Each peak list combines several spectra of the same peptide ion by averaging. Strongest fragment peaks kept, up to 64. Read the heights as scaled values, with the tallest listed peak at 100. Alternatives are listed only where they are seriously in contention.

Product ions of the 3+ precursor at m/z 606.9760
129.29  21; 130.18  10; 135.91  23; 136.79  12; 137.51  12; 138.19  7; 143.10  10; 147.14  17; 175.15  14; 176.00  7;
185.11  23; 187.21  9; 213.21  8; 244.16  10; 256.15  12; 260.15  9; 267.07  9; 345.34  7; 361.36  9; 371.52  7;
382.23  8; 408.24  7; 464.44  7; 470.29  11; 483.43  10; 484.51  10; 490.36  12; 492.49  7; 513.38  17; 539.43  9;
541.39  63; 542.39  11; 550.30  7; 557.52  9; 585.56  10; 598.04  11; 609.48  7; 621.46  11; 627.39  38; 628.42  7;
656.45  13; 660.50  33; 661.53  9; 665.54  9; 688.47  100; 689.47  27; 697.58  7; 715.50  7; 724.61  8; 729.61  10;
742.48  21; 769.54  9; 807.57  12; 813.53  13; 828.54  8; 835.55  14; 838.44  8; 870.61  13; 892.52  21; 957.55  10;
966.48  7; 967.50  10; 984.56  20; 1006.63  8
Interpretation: REIAAFFGNAN(deam)HETIK
Estimated confidence: 0.99
Close rivals: none found
Modifications: deamidation on N11; Formula: C81H123N23O25
Labelled peaks:
y1 +K: 147.14
y2 +I: 260.15
y3 +T: 361.36
y4 +E: 490.36
y5 +H: 627.39
y6 +N(deam): 742.48
y7 +A: 813.53
y8++ +N: 464.44
y9 +G: 984.56
b4: 470.29
b5 +A: 541.39
b6 +F: 688.47
b7 +F: 835.55
b8 +G: 892.52
b9 +N: 1006.63
b10++ +A: 539.43
b12++ +N(deam)H: 665.54
y5-H2O: 609.48
y9-H2O: 966.48
y9-NH3: 967.50
y10-H2O++: 557.52
b3-NH3: 382.23
b12-H2O++: 656.45
a5: 513.38
a6: 660.50
a7: 807.57
b5 isotope: 542.39
y5 isotope: 628.42
b6 isotope: 689.47

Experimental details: The origin of the sample is Zea mays. Fragmentation method: HCD. Expect fragment mass errors of up to 0.5 m/z.